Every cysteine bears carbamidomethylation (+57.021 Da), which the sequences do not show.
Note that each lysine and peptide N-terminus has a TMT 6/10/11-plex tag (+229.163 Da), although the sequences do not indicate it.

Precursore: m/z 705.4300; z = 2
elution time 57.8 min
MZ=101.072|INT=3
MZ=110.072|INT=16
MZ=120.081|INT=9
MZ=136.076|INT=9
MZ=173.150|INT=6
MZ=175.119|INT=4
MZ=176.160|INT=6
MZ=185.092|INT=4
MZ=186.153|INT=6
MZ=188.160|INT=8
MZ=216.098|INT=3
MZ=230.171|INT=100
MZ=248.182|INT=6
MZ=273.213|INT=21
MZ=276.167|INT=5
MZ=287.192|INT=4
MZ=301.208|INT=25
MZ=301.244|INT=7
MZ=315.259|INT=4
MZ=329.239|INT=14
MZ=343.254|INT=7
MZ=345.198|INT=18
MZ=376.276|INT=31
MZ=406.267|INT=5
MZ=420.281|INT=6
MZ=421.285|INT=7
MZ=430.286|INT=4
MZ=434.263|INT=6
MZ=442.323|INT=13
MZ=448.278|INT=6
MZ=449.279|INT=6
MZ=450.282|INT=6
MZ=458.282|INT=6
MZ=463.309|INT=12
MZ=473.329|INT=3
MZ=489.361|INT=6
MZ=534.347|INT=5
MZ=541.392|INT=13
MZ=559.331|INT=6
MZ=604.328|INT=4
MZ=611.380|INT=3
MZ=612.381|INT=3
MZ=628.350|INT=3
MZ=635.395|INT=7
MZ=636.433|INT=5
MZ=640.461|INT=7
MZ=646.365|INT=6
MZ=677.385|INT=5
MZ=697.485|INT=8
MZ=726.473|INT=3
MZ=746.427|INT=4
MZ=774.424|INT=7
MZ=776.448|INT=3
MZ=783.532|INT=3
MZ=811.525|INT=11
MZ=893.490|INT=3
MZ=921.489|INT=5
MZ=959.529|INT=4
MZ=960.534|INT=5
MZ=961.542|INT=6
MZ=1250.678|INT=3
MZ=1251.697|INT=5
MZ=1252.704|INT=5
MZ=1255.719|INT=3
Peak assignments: 101.072 imm(Q), 120.081 imm(F), 230.171 whole tag, 345.198 b1+, 376.276 y1+, 430.286 a2+, 458.282 b2+, 489.361 y2+, 559.331 b3+, 628.350 b4-H2O+, 636.433 y3+, 646.365 b4+, 746.427 a5+, 774.424 b5+, 893.490 a6+, 921.489 b6+
Leading candidate: DLTSQFLK - confident
Elemental formula: C59[13C]8H110N12[15N]2O18 | Precursor mass error: +8.7 ppm | Explained intensity: 40% | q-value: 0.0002 | Protein match: Protein Niban 1 (Niban1, Q3UW53) | Protein's organism: Mus musculus | Precursor neutral mass: 1408.845 Da | Stretches of unproven order: none

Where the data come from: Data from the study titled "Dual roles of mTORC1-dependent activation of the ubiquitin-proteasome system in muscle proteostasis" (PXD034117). Species sampled: Mus musculus. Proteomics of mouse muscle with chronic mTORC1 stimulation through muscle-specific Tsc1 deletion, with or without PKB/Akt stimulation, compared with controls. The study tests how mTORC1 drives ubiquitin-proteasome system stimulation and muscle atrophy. Sample conditions: material: skeletal muscle. Digestion of the proteins employed trypsin. MS used: Q Exactive HF.